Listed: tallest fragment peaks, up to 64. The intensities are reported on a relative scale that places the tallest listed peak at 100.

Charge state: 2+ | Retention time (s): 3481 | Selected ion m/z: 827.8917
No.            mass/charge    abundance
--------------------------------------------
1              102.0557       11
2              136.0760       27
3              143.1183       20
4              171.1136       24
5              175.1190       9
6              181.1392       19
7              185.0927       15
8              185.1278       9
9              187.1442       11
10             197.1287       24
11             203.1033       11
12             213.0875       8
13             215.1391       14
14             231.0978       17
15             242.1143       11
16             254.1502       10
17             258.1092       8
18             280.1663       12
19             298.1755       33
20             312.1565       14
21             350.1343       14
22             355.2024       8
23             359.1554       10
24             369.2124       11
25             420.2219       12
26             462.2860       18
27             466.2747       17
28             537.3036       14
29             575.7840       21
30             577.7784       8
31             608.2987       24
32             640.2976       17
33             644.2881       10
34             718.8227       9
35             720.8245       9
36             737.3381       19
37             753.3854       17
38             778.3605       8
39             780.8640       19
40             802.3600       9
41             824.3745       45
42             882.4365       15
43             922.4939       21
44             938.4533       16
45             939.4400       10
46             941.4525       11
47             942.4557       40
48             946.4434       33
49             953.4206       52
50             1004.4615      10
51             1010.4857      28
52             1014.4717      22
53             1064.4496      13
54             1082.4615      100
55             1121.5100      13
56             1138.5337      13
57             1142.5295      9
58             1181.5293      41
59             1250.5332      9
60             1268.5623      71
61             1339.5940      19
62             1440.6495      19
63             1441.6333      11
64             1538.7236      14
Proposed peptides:
  LTTASVEESESTSSAR, very strong
Precursor error: -0.3 ppm
Matched intensity: 47%
Protein match: Lipopolysaccharide-responsive and beige-like anchor protein (LRBA, P50851)
Organism: Homo sapiens
Observed mass: 1653.769 Da
Peaks accounted for:
| m/z | ion |
|---|---|
| 102.0557 | imm(E) |
| 175.1190 | y1 |
| 185.0927 | internal TT-H2O |
| 187.1442 | a2 |
| 197.1287 | b2-H2O |
| 203.1033 | internal TT |
| 215.1391 | b2 |
| 298.1755 | b3-H2O |
| 369.2124 | b4-H2O |
| 420.2219 | y4 |
| 608.2987 | y6 |
| 720.8245 | y14++ |
| 737.3381 | y7 |
| 824.3745 | y8 |
| 953.4206 | y9 |
| 1064.4496 | y10-H2O |
| 1082.4615 | y10 |
| 1181.5293 | y11 |
| 1250.5332 | y12-H2O |
| 1268.5623 | y12 |
| 1339.5940 | y13 |
| 1440.6495 | y14 |

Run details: The biological material was derived from Homo sapiens. Sample conditions: material: cultured cells; method: SILAC triplex (light, medium, heavy), Q Exactive HCD DDA; mixed cell types: embryonic stem cells, embryonic stem cell-derived MSC, bone marrow-derived MSC; extract: cytosolic protein fraction; fraction: 1. Fragmentation technique: HCD.